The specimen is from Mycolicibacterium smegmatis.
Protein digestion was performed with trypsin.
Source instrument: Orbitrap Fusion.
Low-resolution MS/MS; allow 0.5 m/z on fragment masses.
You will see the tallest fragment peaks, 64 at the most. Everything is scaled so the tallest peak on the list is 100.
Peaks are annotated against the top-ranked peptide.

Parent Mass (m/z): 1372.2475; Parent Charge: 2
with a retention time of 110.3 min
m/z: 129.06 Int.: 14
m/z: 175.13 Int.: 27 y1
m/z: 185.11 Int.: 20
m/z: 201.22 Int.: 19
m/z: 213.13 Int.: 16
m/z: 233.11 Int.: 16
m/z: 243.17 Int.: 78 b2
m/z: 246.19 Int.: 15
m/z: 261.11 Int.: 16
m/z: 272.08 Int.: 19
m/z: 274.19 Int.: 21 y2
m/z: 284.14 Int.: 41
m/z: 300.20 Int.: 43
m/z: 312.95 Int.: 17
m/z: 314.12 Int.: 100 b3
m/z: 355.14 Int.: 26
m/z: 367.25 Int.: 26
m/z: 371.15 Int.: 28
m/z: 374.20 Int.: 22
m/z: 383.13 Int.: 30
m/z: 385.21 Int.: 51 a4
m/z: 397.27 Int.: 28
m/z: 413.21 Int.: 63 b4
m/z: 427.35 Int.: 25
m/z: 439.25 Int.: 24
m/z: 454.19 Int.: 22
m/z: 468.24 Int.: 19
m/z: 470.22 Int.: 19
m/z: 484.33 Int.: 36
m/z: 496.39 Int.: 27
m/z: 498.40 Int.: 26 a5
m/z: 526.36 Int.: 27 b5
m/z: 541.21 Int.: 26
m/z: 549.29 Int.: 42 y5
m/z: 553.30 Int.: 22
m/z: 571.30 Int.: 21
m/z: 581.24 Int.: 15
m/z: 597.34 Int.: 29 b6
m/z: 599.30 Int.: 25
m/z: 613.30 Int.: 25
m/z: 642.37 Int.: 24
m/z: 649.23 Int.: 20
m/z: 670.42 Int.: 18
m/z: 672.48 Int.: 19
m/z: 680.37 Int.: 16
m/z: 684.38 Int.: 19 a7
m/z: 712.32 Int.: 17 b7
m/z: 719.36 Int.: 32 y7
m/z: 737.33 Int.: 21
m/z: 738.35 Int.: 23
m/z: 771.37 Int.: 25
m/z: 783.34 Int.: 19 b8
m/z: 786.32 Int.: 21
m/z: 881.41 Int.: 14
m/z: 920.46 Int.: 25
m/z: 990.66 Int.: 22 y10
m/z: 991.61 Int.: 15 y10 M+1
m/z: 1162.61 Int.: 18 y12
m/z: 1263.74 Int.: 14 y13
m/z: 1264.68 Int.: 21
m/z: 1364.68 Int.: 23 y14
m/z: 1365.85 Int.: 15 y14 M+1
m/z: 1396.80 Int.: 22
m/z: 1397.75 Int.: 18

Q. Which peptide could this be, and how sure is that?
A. LEAVLADATPSVVLTTTAAAEAVGAFVR
Confidence: 99%
Runners-up: -

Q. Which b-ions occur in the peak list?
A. b2, b3, b4, b5, b6, b7 and b8.

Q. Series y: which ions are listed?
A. y1, y2, y5, y7, y10, y12, y13 and y14.